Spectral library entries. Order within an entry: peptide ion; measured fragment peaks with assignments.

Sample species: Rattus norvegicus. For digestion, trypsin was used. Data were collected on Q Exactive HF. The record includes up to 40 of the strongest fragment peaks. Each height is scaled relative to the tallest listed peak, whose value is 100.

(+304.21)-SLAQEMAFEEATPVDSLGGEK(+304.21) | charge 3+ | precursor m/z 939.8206
(120.081,18.99) immonium F
(169.133,8.74) int(PV-CO)
(197.128,4.06) int(PV)
(230.170,3.50)
(259.092,6.63) int(EE)
(277.118,12.13) int(FE)
(305.214,4.28) cleaved tag
(312.155,10.13) int(PVD)
(348.154,3.51) int(AFE)
(348.256,5.10)
(381.177,5.26)
(392.246,4.28) b1
(399.187,5.85) int(EATP)
(406.161,6.99) int(FEE)
(451.320,21.72) y1
(505.330,9.10) b2
(576.367,16.96) b3
(580.362,6.63) y2
(637.384,18.33) y3
(694.405,57.28) y4
(704.426,27.86) b4
(805.476,4.10) a5
(807.489,12.59) y5
(833.468,98.68) b5
(894.521,18.76) y6
(964.509,60.40) b6
(1009.549,23.18) y7
(1017.528,5.74) b7-H2O
(1035.546,100.00) b7
(1108.617,4.57) y8
(1154.620,3.52) a8
(1182.614,25.83) b8
(1187.660,5.91) y9-H2O
(1205.669,67.29) y9
(1306.718,10.71) y10
(1311.656,15.11) b9
(1440.700,10.70) b10
(1511.736,7.31) b11
(1594.773,3.50) b12-H2O
(1612.783,5.43) b12
Estimated probability: 99%

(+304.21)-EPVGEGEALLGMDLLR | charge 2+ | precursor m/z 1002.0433
(110.071,2.29)
(120.081,4.30)
(175.119,8.82) y1
(230.170,3.59)
(233.180,2.40)
(305.214,4.19) cleaved tag
(401.287,14.78) y3
(406.262,8.54) a1
(434.257,38.33) b1
(602.383,2.60) a3
(630.378,6.52) b3
(655.317,2.84)
(696.389,6.61)
(704.376,4.78) y6
(783.369,2.12)
(816.441,3.25) b5
(843.457,5.03)
(969.438,4.26)
(972.499,12.01)
(1071.569,3.49)
(1073.543,6.88) b8
(1082.524,2.20)
(1187.643,16.00) y11
(1292.660,7.14)
(1316.692,2.55) y12
(1373.709,13.65) y13
(1472.780,2.42) y14
(1551.820,2.40) y15-H2O
(1569.830,51.76) y15
(1602.803,2.34) b13
(1633.897,4.46)
(1771.912,2.57)
(1824.924,3.82)
(1828.936,4.91)
(1842.945,35.79)
(1846.957,27.59)
(1872.946,3.93)
(1985.070,4.16)
(1990.939,7.62)
(2003.078,100.00) precursor
Estimated probability: 99%

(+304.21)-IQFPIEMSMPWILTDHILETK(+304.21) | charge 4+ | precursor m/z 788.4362
(120.081,22.44) immonium F
(183.149,11.07) int(PI-CO)
(211.144,6.18) int(PI)
(256.144,7.86) int(PW-CO)
(284.139,16.16) int(PW)
(340.186,16.89) int(PIE)
(348.256,6.15)
(397.223,9.33) int(PWI)
(418.298,26.05) b1
(451.320,18.97) y1
(546.357,42.72) b2
(552.367,12.87) y2
(635.441,5.23)
(665.431,8.20) a3
(675.381,9.76)
(681.410,14.72) y3
(693.426,100.00) b3
(726.381,5.51) int(PWILTD)
(760.471,5.61)
(790.478,18.68) b4
(794.494,29.32) y4
(863.440,12.88)
(903.561,21.59) b5
(907.578,10.46) y5
(916.561,5.39)
(976.525,6.74)
(1029.644,7.57)
(1032.604,22.53) b6
(1044.637,13.56) y6
(1159.664,5.92) y7
(1232.667,7.57) b8-H2O
(1260.713,13.38) y8
(1373.795,15.76) y9
(1486.879,12.84) y10
(1609.878,7.36)
(1672.959,8.47) y11
(1770.010,63.43) y12
(1901.051,6.94) y13
(1988.086,8.35) y14
(2248.168,5.15) y16
Estimated probability: 99%

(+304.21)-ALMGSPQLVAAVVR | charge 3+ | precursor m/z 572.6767
(115.086,5.42)
(159.091,100.00)
(172.108,2.27)
(175.119,3.13) y1
(187.086,4.85)
(226.118,8.50)
(300.170,2.97)
(376.251,4.30) b1
(433.272,15.56)
(444.292,3.05) y4
(489.335,9.03) b2
(515.330,10.88) y5
(532.341,18.88)
(614.398,14.69) y6
(620.376,6.14) b3
(633.388,2.55)
(660.381,3.76)
(661.384,76.51)
(677.397,10.19) b4
(727.482,14.67) y7
(736.434,4.33) a5
(746.417,4.43) b5-H2O
(746.469,4.49)
(764.429,15.05) b5
(774.467,46.31)
(817.510,4.99)
(838.514,3.55) y8-NH3
(844.503,3.61)
(845.504,78.22)
(855.540,5.71) y8
(930.593,3.19)
(939.542,4.66)
(940.541,10.46)
(942.551,3.02)
(943.552,5.27)
(944.555,8.44)
(952.593,6.09) y9
(958.588,15.52)
(989.541,2.71) b7
(1144.667,29.42)
Estimated probability: 99%